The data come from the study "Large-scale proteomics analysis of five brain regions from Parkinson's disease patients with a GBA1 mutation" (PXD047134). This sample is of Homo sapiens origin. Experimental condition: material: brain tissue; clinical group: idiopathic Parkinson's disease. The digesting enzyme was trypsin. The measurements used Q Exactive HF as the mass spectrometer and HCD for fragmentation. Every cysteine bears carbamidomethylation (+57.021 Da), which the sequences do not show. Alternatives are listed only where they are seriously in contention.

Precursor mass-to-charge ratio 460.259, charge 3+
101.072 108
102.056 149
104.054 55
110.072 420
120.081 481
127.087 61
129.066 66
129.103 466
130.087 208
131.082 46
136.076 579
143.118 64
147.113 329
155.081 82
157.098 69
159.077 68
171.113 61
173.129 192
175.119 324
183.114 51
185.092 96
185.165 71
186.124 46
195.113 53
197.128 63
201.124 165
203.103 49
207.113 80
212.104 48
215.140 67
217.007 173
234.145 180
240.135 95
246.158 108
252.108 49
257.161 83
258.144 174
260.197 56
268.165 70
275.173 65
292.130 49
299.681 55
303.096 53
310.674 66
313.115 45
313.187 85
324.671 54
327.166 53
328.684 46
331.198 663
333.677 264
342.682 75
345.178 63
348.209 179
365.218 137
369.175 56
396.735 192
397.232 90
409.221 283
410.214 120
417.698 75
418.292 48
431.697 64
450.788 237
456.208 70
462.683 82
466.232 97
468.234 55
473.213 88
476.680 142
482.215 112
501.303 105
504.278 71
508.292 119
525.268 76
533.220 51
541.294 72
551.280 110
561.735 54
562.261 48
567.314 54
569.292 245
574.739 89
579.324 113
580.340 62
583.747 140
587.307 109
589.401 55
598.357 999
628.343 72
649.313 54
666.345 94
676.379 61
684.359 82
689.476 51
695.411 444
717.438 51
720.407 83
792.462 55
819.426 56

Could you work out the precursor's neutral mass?
1377.755 Da, i.e. (m/z − 1.00728) × 3.

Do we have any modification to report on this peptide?
Nope.

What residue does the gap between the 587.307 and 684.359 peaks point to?
Between the peaks lies a gap of 97.052, matching proline (P), for which the residue mass is 97.053.

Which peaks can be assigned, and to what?
147.113 y1 +K
234.145 y2 +S
331.198 y3 +P
501.303 y5 +GL
598.357 y6 +P
299.681 y6(2+)
695.411 y7 +P
348.209 y7(2+)
792.462 y8 +P
396.735 y8(2+)
258.144 b2 +EK
587.307 b5 +ELS
684.359 b6 +P
342.682 b6(2+)
129.103 y1-H2O
130.087 y1-NH3
313.187 y3-H2O
157.098 y3-H2O(2+)
240.135 b2-H2O
369.175 b3-H2O
185.092 b3-H2O(2+)
569.292 b5-H2O
666.345 b6-H2O
333.677 b6-H2O(2+)
102.056 a1
268.165 int. PGL
365.218 int. PPGL

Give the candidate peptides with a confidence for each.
{"EKELSPPPGLPSK": 0.99}
Looks chimeric with: HNNCMASHLTPAVYAR (4+, m/z 461.22): y1 175.119, y2 246.158, b2 252.108, y3 409.221, y4 508.292, y5 579.324, y6 676.379